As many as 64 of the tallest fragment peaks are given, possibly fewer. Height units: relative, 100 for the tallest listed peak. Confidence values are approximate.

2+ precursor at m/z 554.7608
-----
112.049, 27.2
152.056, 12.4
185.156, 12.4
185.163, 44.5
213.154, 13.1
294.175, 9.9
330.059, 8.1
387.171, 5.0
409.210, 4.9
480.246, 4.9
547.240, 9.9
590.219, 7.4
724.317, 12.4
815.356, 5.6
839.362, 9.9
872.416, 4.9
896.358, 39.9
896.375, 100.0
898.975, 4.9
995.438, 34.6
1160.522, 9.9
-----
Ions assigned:
409.210  y3 +DFK
480.246  y4 +A
724.317  y6 +DE
896.358  y8 +GD
995.438  y9 +V
815.356  b8
185.163  a2
Possible peptides:
  IVGDDEADFK 99%
Error: -1.2 ppm | Cleavages seen: 6 of 9 | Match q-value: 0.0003 | Protein: Transcription elongation factor GreA (greA, P0A6W7) | Species: Escherichia coli

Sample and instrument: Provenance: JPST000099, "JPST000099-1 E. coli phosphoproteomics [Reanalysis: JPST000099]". The sample material stems from Escherichia coli. Protein cleavage by trypsin. Which instrument? TripleTOF 5600.